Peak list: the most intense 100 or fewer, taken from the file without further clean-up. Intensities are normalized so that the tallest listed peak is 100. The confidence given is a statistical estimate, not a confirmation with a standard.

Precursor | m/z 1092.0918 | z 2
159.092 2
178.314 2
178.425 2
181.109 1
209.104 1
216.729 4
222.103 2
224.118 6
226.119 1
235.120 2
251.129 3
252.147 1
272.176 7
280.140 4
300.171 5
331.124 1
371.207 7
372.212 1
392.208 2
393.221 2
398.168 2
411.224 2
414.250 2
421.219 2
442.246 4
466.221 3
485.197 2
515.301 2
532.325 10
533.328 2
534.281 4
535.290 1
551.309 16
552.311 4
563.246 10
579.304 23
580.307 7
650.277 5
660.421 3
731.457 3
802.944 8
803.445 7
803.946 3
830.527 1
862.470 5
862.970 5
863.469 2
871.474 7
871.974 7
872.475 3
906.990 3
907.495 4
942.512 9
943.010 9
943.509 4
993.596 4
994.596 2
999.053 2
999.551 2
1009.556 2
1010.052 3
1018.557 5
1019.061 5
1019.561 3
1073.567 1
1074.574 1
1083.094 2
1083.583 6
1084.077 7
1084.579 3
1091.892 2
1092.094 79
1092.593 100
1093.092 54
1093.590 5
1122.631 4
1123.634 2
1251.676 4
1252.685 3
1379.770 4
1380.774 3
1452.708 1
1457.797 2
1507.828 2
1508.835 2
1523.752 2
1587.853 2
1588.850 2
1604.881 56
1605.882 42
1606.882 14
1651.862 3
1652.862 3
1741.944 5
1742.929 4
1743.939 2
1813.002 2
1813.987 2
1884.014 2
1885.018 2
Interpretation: WIAAHPQKEEYVAKPLRF (99%)
Mods: none; Error: +0.1 ppm; Bonds covered: 15 of 17; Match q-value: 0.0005; Protein's organism: Hermetia illucens
Marked peaks: 532.33 (y4); 660.42 (y5); 731.46 (y6); 830.53 (y7); 993.60 (y8); 1122.63 (y9); 1251.68 (y10); 1379.77 (y11); 1507.83 (y12); 1604.88 (y13); 802.94 (y13^2+); 1741.94 (y14); 871.47 (y14^2+); 906.99 (y15^2+); 1884.01 (y16); 942.51 (y16^2+); 999.05 (y17^2+); 300.17 (b2); 371.21 (b3); 442.25 (b4); 579.30 (b5); 1651.86 (b14); 1009.56 (b17^2+); 515.30 (y4-17); 1587.85 (y13-17); 862.47 (y14-18^2+); 272.18 (a2); 414.25 (a4); 551.31 (a5); 1083.09 (precursor-18^2+); 1083.58 (precursor-17^2+); 1092.09 (precursor^2+); 181.11 (int(AH-28)); 209.10 (int(AH)); 226.12 (int(PQ)); 235.12 (int(HP)); 280.14 (int(AAH)); 159.09 (immonium W); 372.21 (b3 iso1); 533.33 (y4 iso1); 552.31 (a5 iso1); 580.31 (b5 iso1); 803.45 (y13^2+ iso1); 803.95 (y13^2+ iso2); 862.97 (y14-18^2+ iso1); 863.47 (y14-18^2+ iso2); 871.97 (y14^2+ iso1); 872.48 (y14^2+ iso2); 907.50 (y15^2+ iso1); 943.01 (y16^2+ iso1); 943.51 (y16^2+ iso2); 994.60 (y8 iso1); 999.55 (y17^2+ iso1); 1010.05 (b17^2+ iso1); 1084.08 (precursor-17^2+ iso1); 1084.58 (precursor-17^2+ iso2); 1092.59 (precursor^2+ iso1); 1093.09 (precursor^2+ iso2); 1093.59 (precursor^2+ iso3); 1123.63 (y9 iso1); 1252.69 (y10 iso1); 1380.77 (y11 iso1); 1508.84 (y12 iso1); 1588.85 (y13-17 iso1); 1605.88 (y13 iso1); 1606.88 (y13 iso2); 1652.86 (b14 iso1); 1885.02 (y16 iso1)

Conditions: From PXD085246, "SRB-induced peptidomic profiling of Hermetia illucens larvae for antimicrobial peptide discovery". The sample analysed here came from Hermetia illucens. The sample: material: whole larvae; time: fifth-instar larvae, 24 h after challenge; treatment: untreated control; extract: 8 M urea lysate, ultrafiltration filtrate (peptides). The peptides were not produced by a protease digestion step. Mass spectrometer: Q Exactive HF-X. Fragmentation method: HCD.